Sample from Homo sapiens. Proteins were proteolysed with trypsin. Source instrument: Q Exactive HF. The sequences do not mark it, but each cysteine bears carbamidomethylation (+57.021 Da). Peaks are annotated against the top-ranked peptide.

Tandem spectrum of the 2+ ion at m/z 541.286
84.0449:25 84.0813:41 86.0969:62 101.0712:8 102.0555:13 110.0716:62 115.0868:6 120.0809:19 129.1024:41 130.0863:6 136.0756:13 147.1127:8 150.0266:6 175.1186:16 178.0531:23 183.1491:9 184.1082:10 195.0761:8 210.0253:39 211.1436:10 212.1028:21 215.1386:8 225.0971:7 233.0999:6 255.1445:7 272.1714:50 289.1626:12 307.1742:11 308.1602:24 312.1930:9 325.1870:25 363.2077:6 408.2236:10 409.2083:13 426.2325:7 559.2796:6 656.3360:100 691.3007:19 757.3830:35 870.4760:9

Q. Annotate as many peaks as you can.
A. 175.1186: y1 +R, 272.1714: y2 +P, 559.2796: y5 +ASE, 656.3360: y6 +P, 757.3830: y7 +T, 212.1028: b2 +NP, 325.1870: b3 +L, 426.2325: b4 +T, 255.1445: y2-17, 195.0761: b2-17, 307.1742: b3-18, 308.1602: b3-17, 408.2236: b4-18, 409.2083: b4-17, 184.1082: a2, 183.1491: internal PL-28, 211.1436: internal PL, 215.1386: internal LT, 312.1930: internal PLT, 84.0449: immonium E-18, 86.0969: immonium L/I, 102.0555: immonium E

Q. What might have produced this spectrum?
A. NPLTPASEPR
Probability: 0.99

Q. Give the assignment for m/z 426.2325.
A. m/z 426.2325 represents b4, namely the first 4 residues (NPLT), charge 1+.